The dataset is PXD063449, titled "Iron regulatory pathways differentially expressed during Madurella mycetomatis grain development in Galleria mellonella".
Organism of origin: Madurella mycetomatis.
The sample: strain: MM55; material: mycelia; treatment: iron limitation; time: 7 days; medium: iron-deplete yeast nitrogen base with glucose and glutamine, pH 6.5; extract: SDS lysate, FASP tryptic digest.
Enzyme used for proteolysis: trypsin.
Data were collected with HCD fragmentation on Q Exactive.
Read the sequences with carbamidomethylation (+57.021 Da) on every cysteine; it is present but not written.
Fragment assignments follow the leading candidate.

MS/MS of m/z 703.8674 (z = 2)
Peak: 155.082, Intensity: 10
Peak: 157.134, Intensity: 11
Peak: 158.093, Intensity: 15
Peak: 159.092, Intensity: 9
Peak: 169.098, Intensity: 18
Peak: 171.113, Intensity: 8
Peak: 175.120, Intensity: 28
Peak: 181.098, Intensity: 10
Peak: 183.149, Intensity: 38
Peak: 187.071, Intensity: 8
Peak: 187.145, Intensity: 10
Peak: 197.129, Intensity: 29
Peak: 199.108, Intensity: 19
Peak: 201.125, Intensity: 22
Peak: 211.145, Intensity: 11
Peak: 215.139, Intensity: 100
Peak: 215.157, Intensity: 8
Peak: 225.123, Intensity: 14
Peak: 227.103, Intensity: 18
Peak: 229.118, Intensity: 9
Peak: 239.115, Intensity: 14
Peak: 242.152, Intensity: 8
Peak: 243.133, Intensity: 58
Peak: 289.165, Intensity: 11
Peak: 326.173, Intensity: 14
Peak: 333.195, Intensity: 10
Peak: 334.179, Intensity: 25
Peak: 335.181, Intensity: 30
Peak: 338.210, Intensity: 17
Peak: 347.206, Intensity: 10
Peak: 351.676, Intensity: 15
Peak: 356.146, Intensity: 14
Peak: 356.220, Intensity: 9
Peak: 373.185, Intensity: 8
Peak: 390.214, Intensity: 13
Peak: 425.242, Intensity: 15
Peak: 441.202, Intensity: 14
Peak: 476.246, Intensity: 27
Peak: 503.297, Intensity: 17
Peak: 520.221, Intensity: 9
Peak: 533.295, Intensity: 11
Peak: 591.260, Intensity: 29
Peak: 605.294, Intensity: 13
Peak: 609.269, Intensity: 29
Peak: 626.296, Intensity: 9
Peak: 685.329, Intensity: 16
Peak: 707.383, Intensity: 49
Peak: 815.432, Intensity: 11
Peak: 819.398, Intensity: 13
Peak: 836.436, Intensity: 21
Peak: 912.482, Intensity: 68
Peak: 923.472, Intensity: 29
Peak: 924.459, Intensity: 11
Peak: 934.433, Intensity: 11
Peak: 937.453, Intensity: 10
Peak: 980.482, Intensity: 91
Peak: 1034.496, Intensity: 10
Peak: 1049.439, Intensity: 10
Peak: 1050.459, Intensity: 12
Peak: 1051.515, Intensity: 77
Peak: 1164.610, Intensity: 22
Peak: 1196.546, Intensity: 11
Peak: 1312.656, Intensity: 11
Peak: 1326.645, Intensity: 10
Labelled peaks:
158.09,y1-NH3
175.12,y1
187.07,internal-EG
215.14,a2
225.12,b2-H2O
242.15,internal-LAG
243.13,b2
289.17,y3
338.21,b3-H2O
356.22,b3
373.19,y4-NH3
390.21,y4
503.30,y5
707.38,y7
819.40,y8-NH3
836.44,y8
923.47,y9
980.48,y10
1034.50,y11-NH3
1051.52,y11
1164.61,y12
Possible sequences:
1) ELLAGSEGFLTGGR (confidence 99%)
Calculated monoisotopic mass: 1405.7201 Da
Precursor error: +0.1 ppm
Intensity explained: 47%
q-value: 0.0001
Taxon: Madurella mycetomatis
Residues whose order the peaks leave open: E1-L2, G8-F9